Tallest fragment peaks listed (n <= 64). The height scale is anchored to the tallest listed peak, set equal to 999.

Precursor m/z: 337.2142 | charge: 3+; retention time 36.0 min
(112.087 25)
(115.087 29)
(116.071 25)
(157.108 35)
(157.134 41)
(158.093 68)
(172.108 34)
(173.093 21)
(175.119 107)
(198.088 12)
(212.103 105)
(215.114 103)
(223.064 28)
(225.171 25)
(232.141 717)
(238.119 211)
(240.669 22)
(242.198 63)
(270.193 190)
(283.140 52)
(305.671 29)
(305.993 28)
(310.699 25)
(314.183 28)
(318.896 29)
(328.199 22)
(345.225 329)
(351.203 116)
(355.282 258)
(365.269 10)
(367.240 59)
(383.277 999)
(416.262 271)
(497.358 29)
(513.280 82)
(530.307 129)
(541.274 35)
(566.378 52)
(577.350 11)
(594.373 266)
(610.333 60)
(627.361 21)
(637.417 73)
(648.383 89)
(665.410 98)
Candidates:
1. RLLPNAIGR	confident
Elemental formula: C44H80N16O11
Calculated monoisotopic mass: 1008.6192 Da
Explained intensity: 85%
From protein: Sclerostin (SOST, Q9BQB4)
Location: 113-121
Assigned peaks:
b3	383.277
y2	232.141
y3	345.225
y4	416.262
b5	594.373
a3	355.282
b2	270.193
y5	530.307
y1	175.119
internal PN	212.103
y2-NH3	215.114
b6	665.410
b6-NH3	648.383
y5-NH3	513.280
a6	637.417
y1-NH3	158.093
a2	242.198
y6-NH3	610.333
internal PNA	283.140
a5	566.378
y1-H2O	157.108
y6-NH3^2	305.671
y6^2	314.183
R-NH3 immonium	112.087
b4^2	240.669
y3-NH3	328.199
y6	627.361
b5-NH3	577.350
b3-H2O	365.269

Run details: Taxon: Homo sapiens. Peptides were fragmented with HCD.